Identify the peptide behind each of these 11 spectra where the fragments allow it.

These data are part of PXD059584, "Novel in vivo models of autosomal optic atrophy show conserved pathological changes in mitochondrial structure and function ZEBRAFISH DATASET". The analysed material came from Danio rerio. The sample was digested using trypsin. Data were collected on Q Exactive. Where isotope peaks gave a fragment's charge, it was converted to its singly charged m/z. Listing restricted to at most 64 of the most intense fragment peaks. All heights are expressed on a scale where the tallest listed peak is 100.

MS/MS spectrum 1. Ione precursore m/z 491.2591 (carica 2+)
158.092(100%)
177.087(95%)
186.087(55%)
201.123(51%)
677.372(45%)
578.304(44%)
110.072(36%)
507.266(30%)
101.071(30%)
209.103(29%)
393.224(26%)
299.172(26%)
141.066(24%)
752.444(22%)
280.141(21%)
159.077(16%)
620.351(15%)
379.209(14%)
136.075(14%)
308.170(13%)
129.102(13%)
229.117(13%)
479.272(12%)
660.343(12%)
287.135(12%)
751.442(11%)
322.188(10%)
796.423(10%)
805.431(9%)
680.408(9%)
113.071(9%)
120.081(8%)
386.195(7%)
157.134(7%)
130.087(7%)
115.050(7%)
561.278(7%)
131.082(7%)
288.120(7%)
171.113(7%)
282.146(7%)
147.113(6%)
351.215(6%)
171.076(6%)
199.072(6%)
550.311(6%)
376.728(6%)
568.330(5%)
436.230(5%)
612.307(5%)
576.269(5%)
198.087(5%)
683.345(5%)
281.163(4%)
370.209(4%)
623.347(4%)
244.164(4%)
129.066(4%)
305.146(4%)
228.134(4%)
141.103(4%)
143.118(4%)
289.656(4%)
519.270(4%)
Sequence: NALAHAVQSA (high)
Mass error: -0.3 ppm; Order not fixed by the main ion series: N1-A2, S9-A10
Labelled peaks: y2 at 177.087; y3 at 305.146; y6 at 612.307; y7 at 683.345; y8 at 796.423; b2 at 186.087; b3 at 299.172; b4 at 370.209; b5 at 507.266; b6 at 578.304; b6^2 at 289.656; b7 at 677.372; b8 at 805.431; y2-H2O at 159.077; y3-H2O at 287.135; y3-NH3 at 288.120; b3-H2O at 281.163; b3-NH3 at 282.146; b6-NH3 at 561.278; b7-NH3 at 660.343; a2 at 158.092; a5 at 479.272; a6 at 550.311; AV-CO internal at 143.118; AV internal at 171.113; AH internal at 209.103; VQ internal at 228.134; AHA internal at 280.141; HAV internal at 308.170; LAH internal at 322.188; AHAV internal at 379.209; ALAH internal at 393.224; HAVQ internal at 436.230; imm. Q at 101.071; imm. H at 110.072

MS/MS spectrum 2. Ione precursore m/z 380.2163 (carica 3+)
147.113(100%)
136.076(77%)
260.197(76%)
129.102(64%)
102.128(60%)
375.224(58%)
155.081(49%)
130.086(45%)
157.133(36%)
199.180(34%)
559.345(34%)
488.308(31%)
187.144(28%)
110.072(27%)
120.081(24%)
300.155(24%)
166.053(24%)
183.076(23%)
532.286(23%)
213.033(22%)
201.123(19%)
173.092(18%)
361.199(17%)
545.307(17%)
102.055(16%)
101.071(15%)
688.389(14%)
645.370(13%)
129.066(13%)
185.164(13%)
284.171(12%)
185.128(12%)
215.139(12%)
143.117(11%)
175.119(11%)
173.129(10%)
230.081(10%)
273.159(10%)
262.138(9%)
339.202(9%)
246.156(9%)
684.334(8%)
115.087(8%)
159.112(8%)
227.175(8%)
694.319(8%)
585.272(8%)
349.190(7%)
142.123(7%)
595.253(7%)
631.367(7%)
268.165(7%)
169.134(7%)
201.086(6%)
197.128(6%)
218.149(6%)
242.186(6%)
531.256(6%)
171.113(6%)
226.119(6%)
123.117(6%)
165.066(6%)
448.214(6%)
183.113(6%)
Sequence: none found

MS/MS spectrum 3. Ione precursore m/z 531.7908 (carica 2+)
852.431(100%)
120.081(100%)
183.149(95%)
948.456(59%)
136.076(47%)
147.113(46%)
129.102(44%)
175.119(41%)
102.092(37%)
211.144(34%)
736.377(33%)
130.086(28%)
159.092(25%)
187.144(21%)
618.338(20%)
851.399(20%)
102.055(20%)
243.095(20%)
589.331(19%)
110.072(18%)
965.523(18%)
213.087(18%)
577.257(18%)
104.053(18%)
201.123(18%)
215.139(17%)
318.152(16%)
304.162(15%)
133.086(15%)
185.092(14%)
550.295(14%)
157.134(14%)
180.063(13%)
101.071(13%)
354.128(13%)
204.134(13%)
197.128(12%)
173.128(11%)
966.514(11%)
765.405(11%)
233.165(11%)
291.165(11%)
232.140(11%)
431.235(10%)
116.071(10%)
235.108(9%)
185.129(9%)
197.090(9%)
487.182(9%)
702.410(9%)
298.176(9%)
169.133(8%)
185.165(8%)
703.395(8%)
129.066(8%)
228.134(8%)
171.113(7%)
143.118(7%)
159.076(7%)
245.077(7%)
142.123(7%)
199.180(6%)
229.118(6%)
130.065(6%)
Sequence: PLSFSWIGR (high)
Mass error: +1.2 ppm; Order not fixed by the main ion series: S5-I7
Labelled peaks: y1 at 175.119; y2 at 232.140; y5 at 618.338; y6 at 765.405; y7 at 852.431; y8 at 965.523; b2 at 211.144; b3 at 298.176; a2 at 183.149; imm. F at 120.081; imm. W at 159.092

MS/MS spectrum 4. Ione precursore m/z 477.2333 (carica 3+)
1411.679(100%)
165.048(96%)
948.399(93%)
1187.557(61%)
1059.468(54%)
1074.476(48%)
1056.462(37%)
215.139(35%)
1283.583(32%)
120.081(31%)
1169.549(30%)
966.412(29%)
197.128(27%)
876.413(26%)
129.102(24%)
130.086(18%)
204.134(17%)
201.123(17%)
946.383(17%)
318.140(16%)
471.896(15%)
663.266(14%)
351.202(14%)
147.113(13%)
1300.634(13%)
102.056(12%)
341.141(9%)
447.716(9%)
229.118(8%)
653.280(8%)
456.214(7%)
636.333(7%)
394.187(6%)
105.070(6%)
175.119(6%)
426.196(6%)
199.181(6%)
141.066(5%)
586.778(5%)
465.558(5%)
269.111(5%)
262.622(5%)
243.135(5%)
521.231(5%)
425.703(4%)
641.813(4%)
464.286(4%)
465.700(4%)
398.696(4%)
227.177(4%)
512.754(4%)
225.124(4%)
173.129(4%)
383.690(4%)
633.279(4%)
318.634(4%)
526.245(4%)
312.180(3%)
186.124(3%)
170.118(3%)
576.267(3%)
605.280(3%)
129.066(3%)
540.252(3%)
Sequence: ELLSAELGDIFGK + a calcium ion in place of two protons (+37.947 Da) (site open) (fairly high)
Labelled peaks: y1 at 147.113; y2 at 204.134; y3 at 351.202; y4 at 464.286; y6 at 636.333; y10 at 1074.476; y11 at 1187.557; y12 at 1300.634; b2 at 243.135; b9 at 966.412; b12 at 1283.583; y1-H2O at 129.102; y1-NH3 at 130.086; y2-H2O at 186.124; y10-H2O at 1056.462; y11-H2O at 1169.549; y12-H2O^2 at 641.813; b2-H2O at 225.124; b6-H2O at 663.266; b9-H2O at 948.399; a1 at 102.056; a2 at 215.139; LS-CO internal at 173.129; LL-CO internal at 199.181; LS internal at 201.123; LL internal at 227.177; DI internal at 229.118; imm. F at 120.081

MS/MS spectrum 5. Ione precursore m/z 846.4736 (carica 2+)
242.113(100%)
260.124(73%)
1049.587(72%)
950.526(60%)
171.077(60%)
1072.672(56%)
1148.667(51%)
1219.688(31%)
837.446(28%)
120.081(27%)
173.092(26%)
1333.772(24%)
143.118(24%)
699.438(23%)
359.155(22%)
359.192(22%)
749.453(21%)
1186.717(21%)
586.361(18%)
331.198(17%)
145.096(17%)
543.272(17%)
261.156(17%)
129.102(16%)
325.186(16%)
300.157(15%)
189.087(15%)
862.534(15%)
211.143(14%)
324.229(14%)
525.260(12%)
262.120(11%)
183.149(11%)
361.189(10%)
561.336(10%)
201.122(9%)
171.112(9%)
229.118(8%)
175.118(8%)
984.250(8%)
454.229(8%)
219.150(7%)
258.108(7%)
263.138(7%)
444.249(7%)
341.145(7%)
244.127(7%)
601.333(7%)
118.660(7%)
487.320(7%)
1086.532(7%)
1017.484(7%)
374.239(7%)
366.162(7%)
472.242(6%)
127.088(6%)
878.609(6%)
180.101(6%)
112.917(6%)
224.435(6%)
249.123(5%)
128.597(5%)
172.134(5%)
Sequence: TAADLAVVLFETATLR as its M+1 isotope (high)
Order not fixed by the main ion series: T1-A2, F10-E11, T12-L15
Labelled peaks: y1 at 175.118; y5 at 561.336; y7 at 837.446; y8 at 950.526; y9 at 1049.587; y10 at 1148.667; y11 at 1219.688; b2 at 173.092; b3 at 244.127; b4 at 359.155; b5 at 472.242; b6 at 543.272; b4-H2O at 341.145; b5-H2O at 454.229; b6-H2O at 525.260; a2 at 145.096; AAD internal at 258.108; ADL internal at 300.157; imm. F at 120.081

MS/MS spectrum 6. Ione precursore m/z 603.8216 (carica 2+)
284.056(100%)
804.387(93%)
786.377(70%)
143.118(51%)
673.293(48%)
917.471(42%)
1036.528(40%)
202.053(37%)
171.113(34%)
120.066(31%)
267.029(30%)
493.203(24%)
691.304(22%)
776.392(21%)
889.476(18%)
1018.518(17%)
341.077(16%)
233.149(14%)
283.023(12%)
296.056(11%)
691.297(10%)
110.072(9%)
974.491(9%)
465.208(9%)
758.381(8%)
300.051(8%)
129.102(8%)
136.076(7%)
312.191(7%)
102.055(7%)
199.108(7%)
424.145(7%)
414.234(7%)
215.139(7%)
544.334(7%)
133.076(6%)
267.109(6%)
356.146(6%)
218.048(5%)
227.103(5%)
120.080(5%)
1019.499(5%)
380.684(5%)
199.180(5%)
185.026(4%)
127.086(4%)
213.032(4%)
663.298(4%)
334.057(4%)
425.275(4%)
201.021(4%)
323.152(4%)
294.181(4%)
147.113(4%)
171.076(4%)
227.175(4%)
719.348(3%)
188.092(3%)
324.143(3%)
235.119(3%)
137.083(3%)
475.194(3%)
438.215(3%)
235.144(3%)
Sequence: VAPEEHPTLLT (high)
Mass error: -0.5 ppm; Order not fixed by the main ion series: V1-A2, P3-H6, T8-L9
Labelled peaks: y1 at 120.066; y2 at 233.149; y5 at 544.334; y9 at 1036.528; b2 at 171.113; b7^2 at 380.684; b9 at 974.491; y1-H2O at 102.055; y2-H2O at 215.139; y9-H2O at 1018.518; b6-H2O^2 at 323.152; a2 at 143.118; PTL-H2O internal at 294.181; PTL internal at 312.191; PEE internal at 356.146; PTLL internal at 425.275; EHPT internal at 465.208; PEEH internal at 493.203; PEEHPT internal at 691.304; imm. H at 110.072

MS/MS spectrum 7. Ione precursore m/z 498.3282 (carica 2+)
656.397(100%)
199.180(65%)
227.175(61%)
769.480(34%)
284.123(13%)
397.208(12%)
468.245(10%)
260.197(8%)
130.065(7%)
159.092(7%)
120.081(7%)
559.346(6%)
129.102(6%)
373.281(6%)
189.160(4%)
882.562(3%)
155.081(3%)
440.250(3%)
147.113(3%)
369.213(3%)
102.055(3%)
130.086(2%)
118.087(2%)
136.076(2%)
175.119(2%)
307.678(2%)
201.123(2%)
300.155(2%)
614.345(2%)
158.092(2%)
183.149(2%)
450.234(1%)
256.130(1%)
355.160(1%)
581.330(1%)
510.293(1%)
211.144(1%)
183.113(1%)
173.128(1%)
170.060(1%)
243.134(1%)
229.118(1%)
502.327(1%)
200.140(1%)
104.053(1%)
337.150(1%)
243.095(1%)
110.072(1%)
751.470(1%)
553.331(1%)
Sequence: LLLPLLE(+57.02)K (medium)
Labelled peaks: y1 at 147.113; y4 at 559.346; y5 at 656.397; y6 at 769.480; y7 at 882.562; b2 at 227.175; y1-H2O at 129.102; y1-NH3 at 130.086; y6-H2O at 751.470; a2 at 199.180; LP-CO internal at 183.149; LP internal at 211.144; LE(+57.02) internal at 300.155; PLLE(+57.02) internal at 510.293

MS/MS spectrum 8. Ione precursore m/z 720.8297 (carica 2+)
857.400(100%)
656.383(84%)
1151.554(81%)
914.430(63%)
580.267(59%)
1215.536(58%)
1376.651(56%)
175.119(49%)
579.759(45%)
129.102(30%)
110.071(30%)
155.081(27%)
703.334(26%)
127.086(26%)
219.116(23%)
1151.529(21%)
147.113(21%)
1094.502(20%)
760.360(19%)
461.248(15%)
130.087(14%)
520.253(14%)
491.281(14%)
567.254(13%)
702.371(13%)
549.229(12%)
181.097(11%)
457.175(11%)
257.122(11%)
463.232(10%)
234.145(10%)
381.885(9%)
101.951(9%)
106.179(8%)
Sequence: GPAGPM(+15.99)GPP(+15.99)GEQGTR (low); alternatively GPAGP(+15.99)MGPP(+15.99)GEQGTR (very low)
Too few site-determining ions to place the modification firmly.
Labelled peaks under the best match: y1 at 175.119; y4 at 461.248; y7 at 760.360; y8 at 857.400; y9 at 914.430; y11^2 at 579.759; y12 at 1215.536; b2 at 155.081; b6-CH4SO at 463.232; b7-CH4SO at 520.253; a2 at 127.086

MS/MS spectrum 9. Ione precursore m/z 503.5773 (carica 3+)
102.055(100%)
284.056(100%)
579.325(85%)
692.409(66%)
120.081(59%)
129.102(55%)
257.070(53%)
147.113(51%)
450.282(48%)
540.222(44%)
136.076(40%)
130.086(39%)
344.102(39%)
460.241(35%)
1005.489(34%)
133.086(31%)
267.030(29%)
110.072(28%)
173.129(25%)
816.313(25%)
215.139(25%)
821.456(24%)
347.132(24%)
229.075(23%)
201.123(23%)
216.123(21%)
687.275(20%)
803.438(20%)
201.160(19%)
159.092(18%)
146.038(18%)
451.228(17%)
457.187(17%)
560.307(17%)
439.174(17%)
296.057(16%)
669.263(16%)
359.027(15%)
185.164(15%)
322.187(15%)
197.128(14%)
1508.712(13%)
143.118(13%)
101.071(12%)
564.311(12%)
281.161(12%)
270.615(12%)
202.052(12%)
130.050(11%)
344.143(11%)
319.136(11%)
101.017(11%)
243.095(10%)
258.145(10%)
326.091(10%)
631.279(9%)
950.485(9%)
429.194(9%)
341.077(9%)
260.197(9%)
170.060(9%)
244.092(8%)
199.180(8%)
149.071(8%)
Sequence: AHTM(+15.99)TEEVLFWK as its M+1 isotope (low); alternatively AH(+15.99)TMTEEVLFWK as its M+1 isotope (very low)
Too few site-determining ions to place the modification firmly.
Labelled peaks under the best match: y1 at 147.113; y5 at 692.409; y6 at 821.456; y7 at 950.485; b4 at 457.187; b6 at 687.275; b6^2 at 344.143; b7 at 816.313; y1-H2O at 129.102; y1-NH3 at 130.086; y6-H2O at 803.438; b4-H2O at 439.174; b5-H2O at 540.222; b5-H2O^2 at 270.615; b6-H2O at 669.263; a4 at 429.194; imm. E at 102.055; imm. H at 110.072; imm. F at 120.081; imm. W at 159.092

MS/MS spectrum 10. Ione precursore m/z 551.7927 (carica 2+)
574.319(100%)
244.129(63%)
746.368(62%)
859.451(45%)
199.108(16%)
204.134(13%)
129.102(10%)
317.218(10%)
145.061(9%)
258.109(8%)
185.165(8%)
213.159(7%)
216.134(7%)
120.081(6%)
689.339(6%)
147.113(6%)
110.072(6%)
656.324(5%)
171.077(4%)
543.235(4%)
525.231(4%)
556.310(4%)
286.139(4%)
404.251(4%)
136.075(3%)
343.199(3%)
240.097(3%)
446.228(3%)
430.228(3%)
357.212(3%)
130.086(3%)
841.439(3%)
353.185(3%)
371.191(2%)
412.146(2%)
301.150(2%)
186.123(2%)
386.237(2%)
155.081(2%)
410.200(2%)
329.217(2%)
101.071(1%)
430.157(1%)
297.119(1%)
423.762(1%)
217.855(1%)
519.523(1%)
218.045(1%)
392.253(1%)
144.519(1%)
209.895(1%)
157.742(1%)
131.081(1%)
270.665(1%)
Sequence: SGVLGDP(+15.99)GSIGK (medium)
Labelled peaks: y1 at 147.113; y2 at 204.134; y3 at 317.218; y4 at 404.251; y6 at 574.319; y7 at 689.339; y8 at 746.368; y9 at 859.451; y9^2 at 430.228; b2 at 145.061; b3 at 244.129; b4 at 357.212; y1-H2O at 129.102; y1-NH3 at 130.086; y2-H2O at 186.123; y4-H2O at 386.237; y6-H2O at 556.310; y9-H2O at 841.439; a3 at 216.134; a4 at 329.217; P(+15.99)G internal at 171.077; VL-CO internal at 185.165; VL internal at 213.159; P(+15.99)GS-H2O internal at 240.097; P(+15.99)GS internal at 258.109; LGD internal at 286.139; P(+15.99)GSI internal at 371.191

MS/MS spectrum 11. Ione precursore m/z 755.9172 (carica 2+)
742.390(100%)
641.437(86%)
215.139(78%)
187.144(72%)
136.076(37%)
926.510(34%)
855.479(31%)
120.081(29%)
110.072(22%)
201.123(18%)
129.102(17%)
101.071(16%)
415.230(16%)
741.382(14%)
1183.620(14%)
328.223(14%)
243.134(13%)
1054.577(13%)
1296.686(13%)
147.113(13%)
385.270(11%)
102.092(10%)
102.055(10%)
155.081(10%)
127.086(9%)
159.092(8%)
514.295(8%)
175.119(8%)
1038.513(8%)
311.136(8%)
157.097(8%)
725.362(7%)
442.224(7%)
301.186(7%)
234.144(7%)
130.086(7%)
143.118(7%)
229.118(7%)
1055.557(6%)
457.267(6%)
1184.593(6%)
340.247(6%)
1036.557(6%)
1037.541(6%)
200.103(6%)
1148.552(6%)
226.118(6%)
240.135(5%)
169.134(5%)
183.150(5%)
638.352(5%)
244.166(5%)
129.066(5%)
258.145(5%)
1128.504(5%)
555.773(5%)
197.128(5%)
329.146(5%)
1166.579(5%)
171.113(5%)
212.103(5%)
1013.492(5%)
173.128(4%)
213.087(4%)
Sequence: TIIEQALPMVNGPK (high)
Mass error: -1.8 ppm; Order not fixed by the main ion series: T1-I2, P8-M9
Labelled peaks: y1 at 147.113; y2 at 244.166; y3 at 301.186; y4 at 415.230; y5 at 514.295; y7 at 742.390; y8 at 855.479; y9 at 926.510; y10 at 1054.577; y11 at 1183.620; y12 at 1296.686; b2 at 215.139; b3 at 328.223; b4 at 457.267; y1-H2O at 129.102; y1-NH3 at 130.086; y7-NH3 at 725.362; y10-NH3 at 1037.541; y11-NH3 at 1166.579; b2-H2O at 197.128; b6-H2O at 638.352; a2 at 187.144; GP-CO internal at 127.086; GP internal at 155.081; QA internal at 200.103; IE internal at 243.134; EQA-H2O internal at 311.136; EQA internal at 329.146; imm. Q at 101.071; imm. E at 102.055